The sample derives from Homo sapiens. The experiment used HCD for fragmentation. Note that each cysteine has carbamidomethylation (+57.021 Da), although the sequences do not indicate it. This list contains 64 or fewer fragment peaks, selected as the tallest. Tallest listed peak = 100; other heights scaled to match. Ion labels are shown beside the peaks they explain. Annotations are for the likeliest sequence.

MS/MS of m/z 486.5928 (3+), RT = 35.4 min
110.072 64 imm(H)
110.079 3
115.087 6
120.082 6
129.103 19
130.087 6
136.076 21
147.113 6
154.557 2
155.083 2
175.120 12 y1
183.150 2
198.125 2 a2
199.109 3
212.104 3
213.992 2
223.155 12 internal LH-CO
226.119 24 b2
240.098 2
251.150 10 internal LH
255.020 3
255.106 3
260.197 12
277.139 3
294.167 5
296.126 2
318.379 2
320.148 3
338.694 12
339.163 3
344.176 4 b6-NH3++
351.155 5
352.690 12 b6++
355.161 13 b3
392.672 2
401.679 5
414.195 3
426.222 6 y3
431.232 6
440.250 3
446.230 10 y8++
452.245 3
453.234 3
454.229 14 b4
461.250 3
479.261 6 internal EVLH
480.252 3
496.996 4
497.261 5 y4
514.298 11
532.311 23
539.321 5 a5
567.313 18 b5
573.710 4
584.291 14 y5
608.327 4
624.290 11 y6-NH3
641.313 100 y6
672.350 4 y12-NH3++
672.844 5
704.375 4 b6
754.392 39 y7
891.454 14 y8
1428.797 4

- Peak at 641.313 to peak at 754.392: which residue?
  With a residue mass of 113.084, leucine or isoleucine (L/I) matches the gap of 113.079.

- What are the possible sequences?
  PQEVLHIGSAHNR
How sure: 99%

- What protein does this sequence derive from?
  PDZ and LIM domain protein 1 (PDLIM1, O00151), residues 110 to 122.

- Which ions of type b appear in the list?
  b2, b3, b4, b5 and b6.

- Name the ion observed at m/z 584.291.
  m/z 584.291 corresponds to y5, i.e. the last 5 residues (SAHNR), charge 1+.